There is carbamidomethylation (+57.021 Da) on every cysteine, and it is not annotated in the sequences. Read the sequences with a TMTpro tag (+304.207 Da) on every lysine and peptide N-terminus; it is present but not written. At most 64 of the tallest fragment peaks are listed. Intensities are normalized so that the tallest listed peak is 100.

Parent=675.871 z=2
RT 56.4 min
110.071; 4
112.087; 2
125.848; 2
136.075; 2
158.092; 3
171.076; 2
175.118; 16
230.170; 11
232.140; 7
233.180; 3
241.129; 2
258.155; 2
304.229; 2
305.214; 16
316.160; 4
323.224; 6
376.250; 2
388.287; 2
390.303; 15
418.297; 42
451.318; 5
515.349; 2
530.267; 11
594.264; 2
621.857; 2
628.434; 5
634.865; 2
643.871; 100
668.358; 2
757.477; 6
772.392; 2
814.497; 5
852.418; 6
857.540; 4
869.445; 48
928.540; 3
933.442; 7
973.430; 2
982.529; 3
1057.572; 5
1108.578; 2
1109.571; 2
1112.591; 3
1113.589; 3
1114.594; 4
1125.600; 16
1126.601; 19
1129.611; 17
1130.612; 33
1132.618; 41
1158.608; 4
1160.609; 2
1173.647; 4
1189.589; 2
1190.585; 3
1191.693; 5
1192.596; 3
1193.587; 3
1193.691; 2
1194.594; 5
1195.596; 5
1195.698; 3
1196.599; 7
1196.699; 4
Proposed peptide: LPLEGNTM(+15.99)R (99%)
Elemental formula: C51[13C]7H100N14[15N]2O18S
Explained intensity: 52%
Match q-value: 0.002
Protein match: Nidogen-1 (NID1, P14543)
Residues: 957-965
Taxon: Homo sapiens
Neutral mass: 1349.727 Da
Interpreted peaks:
precursor-CH4SO^2	643.871
y8-CH4SO	869.445
b1	418.297
y1	175.118
intact tag	305.214
a1	390.303
y5-CH4SO	530.267
y8	933.442
b4	757.477
b3	628.434
b5	814.497
b8-H2O	1158.608
y1-NH3	158.092
b6	928.540
y5	594.264
Imm-R-NH3	112.087
y2-CH4SO	258.155
y7-CH4SO	772.392
b2	515.349

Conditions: The sample was obtained from Homo sapiens. Digested with trypsin. Which instrument and fragmentation? Orbitrap Exploris 480 and HCD.